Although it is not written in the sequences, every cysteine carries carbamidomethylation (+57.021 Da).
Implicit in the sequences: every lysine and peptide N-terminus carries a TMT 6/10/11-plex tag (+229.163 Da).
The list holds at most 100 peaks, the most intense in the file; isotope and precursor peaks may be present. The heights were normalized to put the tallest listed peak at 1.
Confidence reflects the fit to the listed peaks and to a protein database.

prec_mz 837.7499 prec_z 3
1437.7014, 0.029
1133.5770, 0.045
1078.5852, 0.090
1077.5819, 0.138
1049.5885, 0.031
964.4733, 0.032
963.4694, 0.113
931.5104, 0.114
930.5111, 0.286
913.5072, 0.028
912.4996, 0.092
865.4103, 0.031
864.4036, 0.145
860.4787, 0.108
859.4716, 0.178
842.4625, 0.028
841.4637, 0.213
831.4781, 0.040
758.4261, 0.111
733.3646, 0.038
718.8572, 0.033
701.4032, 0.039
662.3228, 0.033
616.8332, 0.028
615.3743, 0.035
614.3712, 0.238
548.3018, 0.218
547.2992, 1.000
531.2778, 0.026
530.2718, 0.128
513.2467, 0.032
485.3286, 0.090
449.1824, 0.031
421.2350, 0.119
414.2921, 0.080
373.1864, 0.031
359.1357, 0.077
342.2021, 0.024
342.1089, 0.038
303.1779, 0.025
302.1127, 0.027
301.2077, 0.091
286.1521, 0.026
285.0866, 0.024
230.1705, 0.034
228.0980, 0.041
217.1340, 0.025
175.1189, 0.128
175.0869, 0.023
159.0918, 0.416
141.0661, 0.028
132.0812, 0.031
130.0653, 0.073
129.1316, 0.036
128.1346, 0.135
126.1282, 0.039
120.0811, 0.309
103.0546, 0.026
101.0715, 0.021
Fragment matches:
ion	m/z
y1 +R	175.12
y2 +Q	303.18
y4 +PF	547.30
y5 +D	662.32
y6 +A	733.36
y7 +M	864.40
y8 +V	963.47
y10 +GL	1133.58
b1 +A	301.21
b2 +I	414.29
b3 +A	485.33
b4 +E	614.37
b5 +S	701.40
b6 +G	758.43
b7 +T	859.47
b8 +A	930.51
b9 +F	1077.58
y2-NH3	286.15
y4-NH3	530.27
b7-H2O	841.46
b8-H2O	912.50
a7	831.48
a9	1049.59
WD internal	302.11
WDG internal	359.14
PFQ internal	373.19
FWD internal	449.18
imm. Q	101.07
imm. F	120.08
imm. W	159.09
tag ion	230.17
tag reporter	126.13
tag reporter	128.13
tag reporter	129.13
y4-NH3 isotope	531.28
y4 isotope	548.30
b4 isotope	615.37
b7-H2O isotope	842.46
b7 isotope	860.48
y7 isotope	865.41
b8-H2O isotope	913.51
b8 isotope	931.51
y8 isotope	964.47
b9 isotope	1078.59
Rank 1: AIAESGTAFWDGLVMADPFQR
ID confidence: high, 99%
Alternatives: none found
Modifications: only the fixed ones
Molecular formula: C111[13C]4H172N27[15N]O33S
Error: -7.5 ppm
Share of listed intensity explained: 90%
Backbone bonds with an ion: 17 of 20
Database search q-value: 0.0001
Observed mass: 2510.228 Da
Residues whose order the peaks leave open: W10-D11, G12-L13, P18-F19

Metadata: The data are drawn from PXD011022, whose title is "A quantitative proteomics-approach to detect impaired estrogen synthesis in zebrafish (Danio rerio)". In terms of species, the sample is from Danio rerio. Tissue homogenized in urea/thiourea/CHAPS/TEAB; TCEP reduction, iodoacetamide alkylation, overnight trypsin digestion; TMT-6plex labelling and pooling; nanoLC gradient 5–95% acetonitrile, data-dependent acquisition on Q Exactive. Recorded for this sample: material: liver; time: 21 days exposure. Enzymatic digestion was performed using trypsin. Acquired on Q Exactive.